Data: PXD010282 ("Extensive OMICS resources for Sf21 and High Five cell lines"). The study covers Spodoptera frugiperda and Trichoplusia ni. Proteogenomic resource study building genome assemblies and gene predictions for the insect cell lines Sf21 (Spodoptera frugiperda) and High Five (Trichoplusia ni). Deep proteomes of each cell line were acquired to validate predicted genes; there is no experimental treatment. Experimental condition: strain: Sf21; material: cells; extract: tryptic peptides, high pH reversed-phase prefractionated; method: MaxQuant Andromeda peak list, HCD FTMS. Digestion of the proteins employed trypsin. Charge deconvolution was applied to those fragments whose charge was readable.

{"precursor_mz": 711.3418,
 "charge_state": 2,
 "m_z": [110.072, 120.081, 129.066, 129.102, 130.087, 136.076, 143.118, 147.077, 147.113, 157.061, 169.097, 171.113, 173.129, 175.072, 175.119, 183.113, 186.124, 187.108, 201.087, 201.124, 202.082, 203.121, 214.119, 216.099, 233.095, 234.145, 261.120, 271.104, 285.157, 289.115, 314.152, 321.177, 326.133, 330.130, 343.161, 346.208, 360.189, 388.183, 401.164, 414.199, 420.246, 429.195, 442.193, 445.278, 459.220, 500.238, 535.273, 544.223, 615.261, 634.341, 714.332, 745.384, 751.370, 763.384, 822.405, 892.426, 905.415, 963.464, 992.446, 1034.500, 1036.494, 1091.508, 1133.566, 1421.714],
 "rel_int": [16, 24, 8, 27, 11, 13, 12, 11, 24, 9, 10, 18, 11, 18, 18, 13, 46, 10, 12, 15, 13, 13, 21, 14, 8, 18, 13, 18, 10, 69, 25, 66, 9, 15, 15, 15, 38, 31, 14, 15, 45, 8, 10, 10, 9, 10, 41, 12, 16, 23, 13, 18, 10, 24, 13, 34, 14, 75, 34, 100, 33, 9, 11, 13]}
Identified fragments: 147.11 y1 +K; 234.15 y2 +S; 321.18 y3 +S; 420.25 y4 +V; 535.27 y5 +D; 634.34 y6 +V; 763.38 y7 +E; 892.43 y8 +E; 963.46 y9 +A; 1034.50 y10 +A; 1133.57 y11 +V; 175.07 b2 +SS; 289.12 b3 +N; 388.18 b4 +V; 459.22 b5 +A; 129.10 y1-18; 130.09 y1-17; 157.06 b2-18; 271.10 b3-18; 442.19 b5-17; 147.08 a2; 261.12 a3; 360.19 a4; 143.12 internal VA-28; 169.10 internal VS-18; 171.11 internal VA; 186.12 internal NV-28; 187.11 internal VS; 201.09 internal AE; 202.08 internal SN; 214.12 internal NV; 285.16 internal NVA; 330.13 internal AEE; 401.16 internal AAEE; 429.20 internal AEEV
Possible sequences:
1. SSNVAAEEVDVSSK: firm, 99%
Elemental formula: C57H96N16O26; Explained intensity: 68%; Cleavages seen: 12 of 13; From protein: SFRICE_012404 (SFRICE_012404, A0A2H1WZ30); Protein positions: 7-20